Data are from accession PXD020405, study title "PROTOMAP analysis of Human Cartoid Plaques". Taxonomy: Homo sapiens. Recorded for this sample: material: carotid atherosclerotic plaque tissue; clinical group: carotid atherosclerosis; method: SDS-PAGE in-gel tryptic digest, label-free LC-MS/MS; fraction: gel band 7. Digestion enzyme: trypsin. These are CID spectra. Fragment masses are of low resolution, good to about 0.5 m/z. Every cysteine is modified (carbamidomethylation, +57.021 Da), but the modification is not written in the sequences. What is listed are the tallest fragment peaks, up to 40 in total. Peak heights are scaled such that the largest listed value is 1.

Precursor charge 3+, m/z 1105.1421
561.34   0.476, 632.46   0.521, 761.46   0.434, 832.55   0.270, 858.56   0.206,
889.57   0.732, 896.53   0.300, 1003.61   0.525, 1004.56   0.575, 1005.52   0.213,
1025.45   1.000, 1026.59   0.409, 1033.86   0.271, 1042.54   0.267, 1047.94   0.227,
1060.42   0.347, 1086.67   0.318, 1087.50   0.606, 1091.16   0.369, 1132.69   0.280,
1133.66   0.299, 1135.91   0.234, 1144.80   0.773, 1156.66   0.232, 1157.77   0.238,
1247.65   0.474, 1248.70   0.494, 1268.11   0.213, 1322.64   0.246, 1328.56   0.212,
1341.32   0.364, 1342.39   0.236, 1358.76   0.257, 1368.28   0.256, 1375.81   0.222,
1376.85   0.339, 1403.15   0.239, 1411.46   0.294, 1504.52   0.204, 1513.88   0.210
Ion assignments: 1025.45 [b10], 1144.80 [y21^2], 889.57 [y9], 1003.61 [y10], 632.46 [y6], 561.34 [y5], 1247.65 [y12], 761.46 [y7], 1026.59 [b10 M+1], 1091.16 [b20^2], 1341.32 [b25^2], 1060.42 [y19^2], 1376.85 [b26^2], 896.53 [b9], 1411.46 [y26^2 or b27-H2O^2], 1132.69 [y11], 1033.86 [b19^2], 832.55 [y8], 1358.76 [y13-NH3], 1322.64 [b13], 1047.94 [y29^3], 1375.81 [y13]
Plausible peptides:
1) TAMSTPHVAEPAENEQDEQDENGAEASADLR with an M+1 precursor, 70%
2) TAMSTPHVAEPAEN(deam)EQDEQDENGAEASADLR, 10%
Neutral mass: 3312.404 Da (M+1 peak)